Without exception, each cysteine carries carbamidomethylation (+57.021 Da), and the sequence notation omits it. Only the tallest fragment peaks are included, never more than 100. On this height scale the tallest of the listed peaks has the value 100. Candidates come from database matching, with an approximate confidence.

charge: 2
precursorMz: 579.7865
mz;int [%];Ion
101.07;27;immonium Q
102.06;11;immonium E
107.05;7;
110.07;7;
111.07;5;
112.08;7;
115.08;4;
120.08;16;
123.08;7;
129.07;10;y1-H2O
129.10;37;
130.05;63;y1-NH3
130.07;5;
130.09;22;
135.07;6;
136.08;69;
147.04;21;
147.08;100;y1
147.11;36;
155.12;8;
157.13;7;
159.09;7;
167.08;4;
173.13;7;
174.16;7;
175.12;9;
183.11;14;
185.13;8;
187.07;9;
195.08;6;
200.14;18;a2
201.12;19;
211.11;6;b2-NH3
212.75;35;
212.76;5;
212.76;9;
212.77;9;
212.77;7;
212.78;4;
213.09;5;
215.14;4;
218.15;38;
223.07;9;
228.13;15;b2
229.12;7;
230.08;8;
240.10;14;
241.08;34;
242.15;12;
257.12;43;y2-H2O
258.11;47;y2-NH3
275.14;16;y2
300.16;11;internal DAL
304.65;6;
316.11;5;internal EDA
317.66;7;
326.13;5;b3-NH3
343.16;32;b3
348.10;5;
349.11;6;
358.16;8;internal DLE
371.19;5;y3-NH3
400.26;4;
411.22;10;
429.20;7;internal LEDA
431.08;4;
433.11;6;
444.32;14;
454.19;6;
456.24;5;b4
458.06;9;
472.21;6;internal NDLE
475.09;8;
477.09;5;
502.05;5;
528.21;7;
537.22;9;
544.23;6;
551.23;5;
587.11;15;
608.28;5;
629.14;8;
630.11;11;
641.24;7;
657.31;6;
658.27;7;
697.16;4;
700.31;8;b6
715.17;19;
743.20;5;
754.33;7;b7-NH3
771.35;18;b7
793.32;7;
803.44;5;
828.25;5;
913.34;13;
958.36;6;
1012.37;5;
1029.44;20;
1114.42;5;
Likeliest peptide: LNDLEDALQQ
P(correct): 0.99
Molecular formula: C48H79N13O20
Calculated monoisotopic mass: 1157.5564 Da
Error: +1.7 ppm
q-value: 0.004
Precursor neutral mass: 1157.558 Da
Order taken from the database: L1-N2, E5-D6

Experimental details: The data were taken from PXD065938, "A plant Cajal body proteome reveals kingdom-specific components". Biological source: Nicotiana benthamiana. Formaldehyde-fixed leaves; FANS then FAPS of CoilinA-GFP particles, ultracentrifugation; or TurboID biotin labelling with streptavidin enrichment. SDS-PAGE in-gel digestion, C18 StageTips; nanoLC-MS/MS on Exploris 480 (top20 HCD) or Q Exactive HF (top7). Experimental condition: material: leaf; extract: streptavidin-enriched biotinylated proteins; treatment: biotin labelling; method: Q Exactive HF, top7; pooled peak list. Cleaved with trypsin. The peak lists were processed by MaxQuant, which moves fragments of known charge to their 1+ m/z.